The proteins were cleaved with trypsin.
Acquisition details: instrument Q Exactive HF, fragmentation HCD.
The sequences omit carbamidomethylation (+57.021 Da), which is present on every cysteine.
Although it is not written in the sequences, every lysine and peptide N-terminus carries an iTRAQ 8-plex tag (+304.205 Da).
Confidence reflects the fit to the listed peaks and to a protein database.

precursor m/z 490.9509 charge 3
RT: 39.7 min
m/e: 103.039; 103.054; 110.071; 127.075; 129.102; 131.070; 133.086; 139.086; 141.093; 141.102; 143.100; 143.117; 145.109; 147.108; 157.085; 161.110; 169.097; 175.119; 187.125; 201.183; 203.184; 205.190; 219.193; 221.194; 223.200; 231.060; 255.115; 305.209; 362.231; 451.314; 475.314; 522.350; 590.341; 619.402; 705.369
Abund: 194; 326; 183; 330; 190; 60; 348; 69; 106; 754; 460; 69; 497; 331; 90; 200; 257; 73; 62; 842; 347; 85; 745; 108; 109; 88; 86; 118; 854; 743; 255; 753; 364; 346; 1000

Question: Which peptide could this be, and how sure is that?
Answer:
1. GLDDFPAK, very strong, 99%

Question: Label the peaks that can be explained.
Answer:
- 705.369: b4
- 362.231: b1
- 522.350: y2
- 451.314: y1
- 590.341: b3
- 619.402: y3
- 475.314: b2
- 305.209: whole tag

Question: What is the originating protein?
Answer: Accessory gland-specific peptide 26Aa (Acp26Aa, P10333), residues 108 to 115.

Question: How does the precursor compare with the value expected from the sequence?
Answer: The error is -2.1 ppm, given a calculated m/z of 490.9519.

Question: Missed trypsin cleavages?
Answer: No.

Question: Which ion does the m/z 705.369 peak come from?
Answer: m/z 705.369, ion b4, the first 4 residues (GLDD), charge 1+.